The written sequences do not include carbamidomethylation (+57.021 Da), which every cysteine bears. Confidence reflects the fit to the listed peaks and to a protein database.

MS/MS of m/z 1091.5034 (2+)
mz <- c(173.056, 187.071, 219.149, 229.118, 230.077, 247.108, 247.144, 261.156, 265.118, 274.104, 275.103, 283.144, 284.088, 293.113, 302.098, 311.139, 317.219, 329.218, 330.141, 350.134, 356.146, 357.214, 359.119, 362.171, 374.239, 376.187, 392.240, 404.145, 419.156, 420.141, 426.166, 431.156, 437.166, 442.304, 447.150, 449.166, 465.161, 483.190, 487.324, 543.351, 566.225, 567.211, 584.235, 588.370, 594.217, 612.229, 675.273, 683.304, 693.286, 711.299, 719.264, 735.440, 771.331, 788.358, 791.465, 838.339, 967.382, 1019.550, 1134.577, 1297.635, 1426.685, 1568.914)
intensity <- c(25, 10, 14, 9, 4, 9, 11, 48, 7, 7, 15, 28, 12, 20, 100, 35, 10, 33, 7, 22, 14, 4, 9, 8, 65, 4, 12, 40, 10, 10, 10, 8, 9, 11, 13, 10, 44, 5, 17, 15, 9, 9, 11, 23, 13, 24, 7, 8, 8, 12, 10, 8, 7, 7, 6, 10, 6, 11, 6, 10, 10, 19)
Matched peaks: 588.370: y5, 735.440: y6 +F, 173.056: b2 +DG, 302.098: b3 +E, 465.161: b4 +Y, 612.229: b5 +F, 711.299: b6 +V, 284.088: b3-H2O, 447.150: b4-H2O, 594.217: b5-H2O, 693.286: b6-H2O, 274.104: a3, 437.166: a4, 584.235: a5, 683.304: a6, 230.077: internal DGG, 330.141: internal GGNT, 350.134: internal GEY, 376.187: internal FVE
Match: DGEYFVEYDGGNTFNILKT (0.90)
Error: +0.9 ppm

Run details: Taxon: Rattus norvegicus. Recorded for this sample: method: nanoLC-MS/MS, data-dependent acquisition, label-free. Protease for the digest: trypsin.